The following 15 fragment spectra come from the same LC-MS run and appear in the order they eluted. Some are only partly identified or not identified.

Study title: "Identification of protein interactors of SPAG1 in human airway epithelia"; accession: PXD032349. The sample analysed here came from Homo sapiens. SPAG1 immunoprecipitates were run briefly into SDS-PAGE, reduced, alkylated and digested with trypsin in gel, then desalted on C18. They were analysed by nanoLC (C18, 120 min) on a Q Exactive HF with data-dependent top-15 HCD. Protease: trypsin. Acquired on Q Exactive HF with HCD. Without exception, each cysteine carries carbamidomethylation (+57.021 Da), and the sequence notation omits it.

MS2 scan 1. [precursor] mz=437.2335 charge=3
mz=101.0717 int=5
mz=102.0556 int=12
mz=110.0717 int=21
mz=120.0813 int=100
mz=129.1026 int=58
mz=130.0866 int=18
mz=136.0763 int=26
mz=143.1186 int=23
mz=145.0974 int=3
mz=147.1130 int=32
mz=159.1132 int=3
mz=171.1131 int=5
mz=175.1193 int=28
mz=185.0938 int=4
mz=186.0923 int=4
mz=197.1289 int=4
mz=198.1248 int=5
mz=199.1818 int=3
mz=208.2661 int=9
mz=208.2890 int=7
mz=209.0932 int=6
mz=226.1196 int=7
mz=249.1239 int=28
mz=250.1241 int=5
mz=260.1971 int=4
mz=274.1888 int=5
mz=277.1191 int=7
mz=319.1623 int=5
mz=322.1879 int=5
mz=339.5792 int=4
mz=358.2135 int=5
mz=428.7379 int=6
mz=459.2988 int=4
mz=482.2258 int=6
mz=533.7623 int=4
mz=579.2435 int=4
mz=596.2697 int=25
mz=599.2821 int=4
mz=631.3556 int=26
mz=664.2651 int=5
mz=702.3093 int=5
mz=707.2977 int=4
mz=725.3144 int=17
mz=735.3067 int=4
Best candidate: unassigned

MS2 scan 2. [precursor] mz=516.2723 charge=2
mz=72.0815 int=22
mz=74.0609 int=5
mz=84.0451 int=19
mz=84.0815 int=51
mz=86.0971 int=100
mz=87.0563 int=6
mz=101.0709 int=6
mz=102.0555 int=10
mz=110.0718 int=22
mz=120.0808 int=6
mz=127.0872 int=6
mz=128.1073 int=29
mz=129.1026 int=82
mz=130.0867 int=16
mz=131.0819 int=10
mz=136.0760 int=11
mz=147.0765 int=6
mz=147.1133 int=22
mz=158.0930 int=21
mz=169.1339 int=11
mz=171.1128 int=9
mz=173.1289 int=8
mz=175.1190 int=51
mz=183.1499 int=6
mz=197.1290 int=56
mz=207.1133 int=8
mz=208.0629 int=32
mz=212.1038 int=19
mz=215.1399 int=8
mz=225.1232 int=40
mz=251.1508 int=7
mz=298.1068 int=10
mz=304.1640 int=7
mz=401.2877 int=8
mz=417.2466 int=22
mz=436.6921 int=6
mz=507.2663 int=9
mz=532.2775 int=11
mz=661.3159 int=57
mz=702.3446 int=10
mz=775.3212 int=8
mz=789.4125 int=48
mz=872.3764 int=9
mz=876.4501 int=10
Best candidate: KIEELDER, weak, 60%
Assignments: y1 175.1190, y2 304.1640, y4 532.2775, y5 661.3159, y1-NH3 158.0930, precursor-H2O^2 507.2663, immonium E-H2O 84.0451, immonium K-NH3 84.0815, immonium L/I 86.0971, immonium E 102.0555

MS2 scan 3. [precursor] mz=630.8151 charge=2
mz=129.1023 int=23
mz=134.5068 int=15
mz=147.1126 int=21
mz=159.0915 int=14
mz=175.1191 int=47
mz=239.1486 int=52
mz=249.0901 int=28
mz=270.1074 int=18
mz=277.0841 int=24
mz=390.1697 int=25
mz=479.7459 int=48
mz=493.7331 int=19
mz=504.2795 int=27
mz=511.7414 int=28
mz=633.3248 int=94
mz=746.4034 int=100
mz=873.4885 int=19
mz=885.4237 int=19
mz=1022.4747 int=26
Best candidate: none found

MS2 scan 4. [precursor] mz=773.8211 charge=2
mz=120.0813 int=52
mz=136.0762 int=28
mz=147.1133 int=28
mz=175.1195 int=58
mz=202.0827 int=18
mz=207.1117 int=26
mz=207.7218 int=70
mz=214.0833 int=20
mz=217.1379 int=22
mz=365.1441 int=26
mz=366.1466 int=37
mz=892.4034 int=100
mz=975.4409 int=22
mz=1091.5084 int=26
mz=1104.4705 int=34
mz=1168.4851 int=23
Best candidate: GSSFEM[+15.9949]TDDDSAIR, weak, 60%
Assignments: y1 175.1195, y8 892.4034, y10 1168.4851, y9-CH4SO 975.4409, b3-H2O 214.0833, immonium F 120.0813

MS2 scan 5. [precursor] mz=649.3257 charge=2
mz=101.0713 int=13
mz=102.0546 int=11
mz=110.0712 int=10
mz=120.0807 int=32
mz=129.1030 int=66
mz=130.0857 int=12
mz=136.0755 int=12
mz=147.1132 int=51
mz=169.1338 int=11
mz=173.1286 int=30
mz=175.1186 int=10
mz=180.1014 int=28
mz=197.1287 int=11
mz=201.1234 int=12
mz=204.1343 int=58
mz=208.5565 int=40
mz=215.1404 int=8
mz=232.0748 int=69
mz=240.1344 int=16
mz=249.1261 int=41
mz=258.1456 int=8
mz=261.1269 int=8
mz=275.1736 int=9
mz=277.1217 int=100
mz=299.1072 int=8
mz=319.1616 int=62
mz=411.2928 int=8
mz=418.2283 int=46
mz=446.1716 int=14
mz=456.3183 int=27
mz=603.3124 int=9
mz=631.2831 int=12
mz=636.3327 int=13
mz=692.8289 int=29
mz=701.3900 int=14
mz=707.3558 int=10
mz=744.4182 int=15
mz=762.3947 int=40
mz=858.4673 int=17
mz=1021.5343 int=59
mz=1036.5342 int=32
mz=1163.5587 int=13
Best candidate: EFIGNM[+15.9949]ITTAGK, weak, 45%
Assignments: y1 147.1132, y2 204.1343, y3 275.1736, y10 1021.5343, b2 277.1217, y1-H2O 129.1030, y1-NH3 130.0857, y3-NH3 258.1456, a1 102.0546, a2 249.1261, immonium F 120.0807

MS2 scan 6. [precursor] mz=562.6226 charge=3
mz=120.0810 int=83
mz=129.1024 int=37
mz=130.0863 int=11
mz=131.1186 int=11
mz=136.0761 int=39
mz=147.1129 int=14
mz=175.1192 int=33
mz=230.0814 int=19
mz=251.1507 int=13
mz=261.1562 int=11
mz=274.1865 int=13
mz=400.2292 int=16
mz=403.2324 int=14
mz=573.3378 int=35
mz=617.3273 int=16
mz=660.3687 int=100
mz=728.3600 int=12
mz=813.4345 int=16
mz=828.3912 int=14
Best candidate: no reliable match

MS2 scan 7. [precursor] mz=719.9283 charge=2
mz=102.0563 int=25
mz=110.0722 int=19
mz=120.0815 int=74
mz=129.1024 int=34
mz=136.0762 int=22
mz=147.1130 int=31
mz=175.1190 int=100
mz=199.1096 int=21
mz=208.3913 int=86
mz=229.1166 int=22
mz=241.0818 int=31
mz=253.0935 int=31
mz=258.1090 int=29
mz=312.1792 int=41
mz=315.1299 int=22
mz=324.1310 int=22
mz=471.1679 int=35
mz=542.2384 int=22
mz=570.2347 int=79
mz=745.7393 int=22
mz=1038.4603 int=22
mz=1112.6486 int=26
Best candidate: unknown

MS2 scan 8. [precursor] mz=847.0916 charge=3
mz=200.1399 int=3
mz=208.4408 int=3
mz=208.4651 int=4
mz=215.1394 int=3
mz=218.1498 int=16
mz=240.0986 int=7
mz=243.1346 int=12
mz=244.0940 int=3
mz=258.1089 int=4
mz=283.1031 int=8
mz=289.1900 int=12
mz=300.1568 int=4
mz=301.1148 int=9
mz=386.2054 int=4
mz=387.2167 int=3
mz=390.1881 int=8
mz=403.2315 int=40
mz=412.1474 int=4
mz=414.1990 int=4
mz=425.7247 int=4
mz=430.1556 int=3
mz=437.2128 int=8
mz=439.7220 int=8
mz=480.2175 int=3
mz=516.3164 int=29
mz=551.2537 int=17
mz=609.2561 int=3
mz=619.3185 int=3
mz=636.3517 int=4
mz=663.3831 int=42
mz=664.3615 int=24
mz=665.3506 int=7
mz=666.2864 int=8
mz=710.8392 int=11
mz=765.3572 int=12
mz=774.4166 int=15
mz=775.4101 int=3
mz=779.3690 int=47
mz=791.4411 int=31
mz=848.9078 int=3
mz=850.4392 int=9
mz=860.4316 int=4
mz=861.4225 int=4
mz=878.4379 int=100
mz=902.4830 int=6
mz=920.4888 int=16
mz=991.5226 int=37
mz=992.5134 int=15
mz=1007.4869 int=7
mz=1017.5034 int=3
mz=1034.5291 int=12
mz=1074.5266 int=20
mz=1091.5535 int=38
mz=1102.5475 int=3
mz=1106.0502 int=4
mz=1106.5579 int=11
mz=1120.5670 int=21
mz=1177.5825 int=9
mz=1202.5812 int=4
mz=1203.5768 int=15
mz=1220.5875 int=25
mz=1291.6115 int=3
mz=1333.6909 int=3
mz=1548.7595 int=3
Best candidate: [+42.0106]-MLVETGFCRVGQAGLELLSSSDK, weak, 55%
Assignments: y8 878.4379, y8^2 439.7220, y9 991.5226, y16^2 860.4316, b3 386.2054, b12^2 710.8392, y8-NH3 861.4225, y11-NH3 1102.5475

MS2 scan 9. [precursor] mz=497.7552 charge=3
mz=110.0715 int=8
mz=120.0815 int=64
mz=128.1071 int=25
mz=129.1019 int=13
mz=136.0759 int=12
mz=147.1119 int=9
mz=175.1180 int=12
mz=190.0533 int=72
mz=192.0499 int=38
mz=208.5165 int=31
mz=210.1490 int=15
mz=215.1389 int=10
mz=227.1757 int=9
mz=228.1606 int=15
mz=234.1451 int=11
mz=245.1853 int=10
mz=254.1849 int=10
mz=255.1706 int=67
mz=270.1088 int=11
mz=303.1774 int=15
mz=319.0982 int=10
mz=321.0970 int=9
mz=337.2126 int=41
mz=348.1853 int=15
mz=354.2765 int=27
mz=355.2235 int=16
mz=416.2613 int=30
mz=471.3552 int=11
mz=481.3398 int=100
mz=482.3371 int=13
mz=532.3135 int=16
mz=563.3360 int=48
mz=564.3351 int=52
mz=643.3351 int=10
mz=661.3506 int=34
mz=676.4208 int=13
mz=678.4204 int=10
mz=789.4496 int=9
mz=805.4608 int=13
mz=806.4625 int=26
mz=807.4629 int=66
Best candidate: unassigned

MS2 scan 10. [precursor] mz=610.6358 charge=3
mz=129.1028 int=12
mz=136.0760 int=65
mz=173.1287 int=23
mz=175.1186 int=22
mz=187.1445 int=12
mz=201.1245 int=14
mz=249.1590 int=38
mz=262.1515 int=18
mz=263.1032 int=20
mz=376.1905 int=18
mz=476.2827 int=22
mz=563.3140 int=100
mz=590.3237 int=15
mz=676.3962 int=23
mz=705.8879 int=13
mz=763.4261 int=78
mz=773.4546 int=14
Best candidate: YITDCVDSLSLSTLSR, strong, 90%
Calculated monoisotopic mass: 1828.8877 Da; Precursor mass error: -1.2 ppm; Organism: Homo sapiens
Assignments: y1 175.1186, y2 262.1515, y4 476.2827, y5 563.3140, y6 676.3962, y7 763.4261, a2 249.1590, int(SL-CO) 173.1287, int(SL) 201.1245, immonium Y 136.0760

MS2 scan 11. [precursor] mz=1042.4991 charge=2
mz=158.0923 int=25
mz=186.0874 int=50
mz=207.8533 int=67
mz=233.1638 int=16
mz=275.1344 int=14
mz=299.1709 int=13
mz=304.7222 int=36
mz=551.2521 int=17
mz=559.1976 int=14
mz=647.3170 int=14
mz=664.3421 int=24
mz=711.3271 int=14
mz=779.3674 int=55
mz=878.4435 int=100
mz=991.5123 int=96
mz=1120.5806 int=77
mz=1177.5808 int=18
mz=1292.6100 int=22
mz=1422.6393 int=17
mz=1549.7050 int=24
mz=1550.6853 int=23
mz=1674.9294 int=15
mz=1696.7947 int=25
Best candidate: no confident match

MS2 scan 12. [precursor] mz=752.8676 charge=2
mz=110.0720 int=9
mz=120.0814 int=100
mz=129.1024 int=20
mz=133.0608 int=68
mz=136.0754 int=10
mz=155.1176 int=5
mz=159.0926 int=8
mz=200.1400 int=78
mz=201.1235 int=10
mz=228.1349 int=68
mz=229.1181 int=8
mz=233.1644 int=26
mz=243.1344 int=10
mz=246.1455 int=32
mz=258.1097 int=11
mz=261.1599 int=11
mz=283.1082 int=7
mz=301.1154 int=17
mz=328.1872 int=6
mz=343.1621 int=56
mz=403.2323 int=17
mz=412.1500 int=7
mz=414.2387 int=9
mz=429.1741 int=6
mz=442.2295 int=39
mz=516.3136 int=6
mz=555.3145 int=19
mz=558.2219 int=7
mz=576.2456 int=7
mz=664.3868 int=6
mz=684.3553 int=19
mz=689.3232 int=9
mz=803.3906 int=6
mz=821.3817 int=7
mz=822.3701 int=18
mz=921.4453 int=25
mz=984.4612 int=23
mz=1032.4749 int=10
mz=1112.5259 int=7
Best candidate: not identified

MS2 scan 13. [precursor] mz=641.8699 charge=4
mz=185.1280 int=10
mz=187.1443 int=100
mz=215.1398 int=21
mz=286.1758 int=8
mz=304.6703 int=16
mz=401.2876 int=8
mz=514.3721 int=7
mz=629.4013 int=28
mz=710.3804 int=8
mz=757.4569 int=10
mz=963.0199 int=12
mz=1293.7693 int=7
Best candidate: TLAIIKPDIVDKEEEIQDIILR, strong, 90%
Calculated monoisotopic mass: 2563.4473 Da; Precursor mass error: +1.3 ppm; Organism: Homo sapiens
Assignments: y3 401.2876, y4 514.3721, y5 629.4013, y6 757.4569, y16^2 963.0199, b2 215.1398, b3 286.1758, a2 187.1443, int(LA) 185.1280

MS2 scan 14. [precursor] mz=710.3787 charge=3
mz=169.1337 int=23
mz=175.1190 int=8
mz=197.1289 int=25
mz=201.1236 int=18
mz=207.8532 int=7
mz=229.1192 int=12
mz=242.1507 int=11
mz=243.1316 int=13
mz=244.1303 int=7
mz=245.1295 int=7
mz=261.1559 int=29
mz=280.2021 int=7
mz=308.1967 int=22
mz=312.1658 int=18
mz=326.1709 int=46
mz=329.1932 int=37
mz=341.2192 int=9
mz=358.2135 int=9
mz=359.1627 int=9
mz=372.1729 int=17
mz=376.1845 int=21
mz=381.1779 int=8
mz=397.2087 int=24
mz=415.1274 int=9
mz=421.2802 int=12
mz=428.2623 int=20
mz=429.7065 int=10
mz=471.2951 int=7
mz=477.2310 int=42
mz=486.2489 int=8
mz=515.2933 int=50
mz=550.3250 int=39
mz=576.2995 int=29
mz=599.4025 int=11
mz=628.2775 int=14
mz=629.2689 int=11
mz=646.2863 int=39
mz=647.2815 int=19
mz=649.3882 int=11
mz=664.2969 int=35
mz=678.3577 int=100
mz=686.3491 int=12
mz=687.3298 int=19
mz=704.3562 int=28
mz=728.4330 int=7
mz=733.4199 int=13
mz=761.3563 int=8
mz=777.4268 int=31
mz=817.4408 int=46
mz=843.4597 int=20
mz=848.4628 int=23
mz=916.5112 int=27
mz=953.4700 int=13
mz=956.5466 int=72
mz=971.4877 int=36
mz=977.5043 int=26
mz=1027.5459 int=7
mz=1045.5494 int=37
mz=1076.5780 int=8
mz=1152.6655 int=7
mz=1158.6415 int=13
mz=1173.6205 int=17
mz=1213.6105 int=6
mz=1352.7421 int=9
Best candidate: QSM[+15.9949]SLTPPLIEVLQVTDNK, very strong, 99%
Calculated monoisotopic mass: 2128.1086 Da; Precursor mass error: +2.7 ppm; Organism: Homo sapiens
Assignments: y2 261.1559, y3 376.1845, y4 477.2310, y5 576.2995, y6 704.3562, y7 817.4408, y8 916.5112, y9 1045.5494, y10 1158.6415, y13^2 733.4199, b6 664.2969, b7 761.3563, b9 971.4877, b11 1213.6105, y2-NH3 244.1303, y3-NH3 359.1627, y6-H2O 686.3491, y6-NH3 687.3298, y9-H2O 1027.5459, b6-H2O 646.2863, b6-NH3 647.2815, b9-H2O 953.4700, int(PPL) 308.1967, int(VLQ) 341.2192, int(PPLI) 421.2802, int(PPLIE) 550.3250, int(PPLIEV) 649.3882
Probably co-isolated: DLEKPFLLPVEAVYSVPGR [z=3] - y1 175.1190, b2 229.1192, y3 329.1932, y4 428.2623, y5 515.2933, y6 678.3577, y7 777.4268, b7 843.4597, y8 848.4628, b8 956.5466, y9 977.5043, y10 1076.5780, b10 1152.6655, y11 1173.6205, b12 1352.7421

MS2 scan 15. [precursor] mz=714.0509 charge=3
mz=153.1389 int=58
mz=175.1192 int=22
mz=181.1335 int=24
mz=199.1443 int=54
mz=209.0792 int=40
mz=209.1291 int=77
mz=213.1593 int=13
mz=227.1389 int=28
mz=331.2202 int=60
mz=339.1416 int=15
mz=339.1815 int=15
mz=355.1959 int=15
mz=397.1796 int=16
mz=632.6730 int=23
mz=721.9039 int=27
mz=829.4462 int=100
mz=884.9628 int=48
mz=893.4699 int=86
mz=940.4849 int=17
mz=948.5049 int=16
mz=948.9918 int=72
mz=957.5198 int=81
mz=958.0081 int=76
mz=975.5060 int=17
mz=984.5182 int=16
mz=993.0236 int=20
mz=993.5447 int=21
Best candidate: none found